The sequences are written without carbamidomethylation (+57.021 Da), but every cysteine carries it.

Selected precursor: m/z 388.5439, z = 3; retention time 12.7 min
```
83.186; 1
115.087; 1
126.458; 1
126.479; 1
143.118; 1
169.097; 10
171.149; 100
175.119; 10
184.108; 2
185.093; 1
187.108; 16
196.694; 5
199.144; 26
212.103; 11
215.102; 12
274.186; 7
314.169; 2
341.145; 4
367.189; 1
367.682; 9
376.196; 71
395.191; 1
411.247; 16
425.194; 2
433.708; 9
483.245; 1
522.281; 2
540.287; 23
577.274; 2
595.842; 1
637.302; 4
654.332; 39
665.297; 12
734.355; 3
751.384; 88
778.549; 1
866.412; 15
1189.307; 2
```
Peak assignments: 175.119 (y1) | 274.186 (y2) | 411.247 (y3) | 540.287 (y4) | 654.332 (y5) | 751.384 (y6) | 376.196 (y6^2+) | 866.412 (y7) | 433.708 (y7^2+) | 483.245 (y8^2+) | 199.144 (b2) | 522.281 (y4-H2O) | 637.302 (y5-NH3) | 734.355 (y6-NH3) | 367.189 (y6-H2O^2+) | 367.682 (y6-NH3^2+) | 425.194 (y7-NH3^2+) | 171.149 (a2) | 184.108 (int PN-CO) | 187.108 (int VD-CO) | 212.103 (int PN) | 215.102 (int VD) | 314.169 (int VVD) | 341.145 (int PNE) | 577.274 (int PNEHV)
Top hit: VVVDPNEHVR
Chance of being right: 99%
Modifications: none | Elemental formula: C50H82N16O16 | Intensity explained: 92% | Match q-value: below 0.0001 | Protein match: Nudix hydrolase domain-containing protein (SMACR_09214, A0A8S8ZK52)

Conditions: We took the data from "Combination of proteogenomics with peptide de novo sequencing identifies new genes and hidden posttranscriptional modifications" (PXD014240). Biological source: Sordaria macrospora. Sample details: strain: R19027 (wild type); genotype: wild type; genome: PRJNA391581; material: mycelium; time: 7 days; medium: BMM liquid medium; method: trypsin digestion, pH 8. The protease here was trypsin.